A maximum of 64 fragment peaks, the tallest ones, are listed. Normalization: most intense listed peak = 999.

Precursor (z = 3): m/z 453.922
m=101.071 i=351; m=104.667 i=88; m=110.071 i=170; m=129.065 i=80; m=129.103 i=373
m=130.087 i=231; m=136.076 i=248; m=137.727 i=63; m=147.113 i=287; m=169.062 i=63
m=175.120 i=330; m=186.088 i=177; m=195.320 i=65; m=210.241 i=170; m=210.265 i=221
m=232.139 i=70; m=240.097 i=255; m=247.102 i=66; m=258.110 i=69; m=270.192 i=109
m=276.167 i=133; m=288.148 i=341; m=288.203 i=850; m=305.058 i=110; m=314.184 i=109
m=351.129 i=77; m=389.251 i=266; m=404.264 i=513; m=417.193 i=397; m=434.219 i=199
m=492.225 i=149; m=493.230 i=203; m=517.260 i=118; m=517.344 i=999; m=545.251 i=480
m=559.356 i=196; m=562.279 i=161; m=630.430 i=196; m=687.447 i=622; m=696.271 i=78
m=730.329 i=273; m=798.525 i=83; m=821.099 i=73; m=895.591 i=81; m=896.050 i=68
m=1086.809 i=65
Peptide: RMEQQGLITRK
Match confidence: 0.99
PTMs: none; Theoretical neutral mass: 1358.7453 Da; Intensity explained: 54%; Bond coverage: 8 of 10; Protein: Organic hydroperoxide resistance transcriptional regulator (ohrR, O34777); Position in protein: 77-87; Species: Bacillus subtilis; Precursor neutral mass: 1358.744 Da; Residues whose order the peaks leave open: R1-M2, T9-R10
Annotation: y1 147.113 | y3 404.264 | y4 517.344 | y5 630.430 | y6 687.447 | b2 288.148 | b3 417.193 | b4 545.251 | b6 730.329 | y1-H2O 129.103 | y1-NH3 130.087 | internal-QG 186.088 | internal-EQ-H2O 240.097 | internal-EQ 258.110 | immonium Q 101.071

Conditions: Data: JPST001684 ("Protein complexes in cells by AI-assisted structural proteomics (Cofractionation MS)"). The sample was taken from Bacillus subtilis subsp. subtilis str. 168. Experimental condition: strain: 168. Proteins were proteolysed with trypsin. The instrument in this experiment was Q Exactive.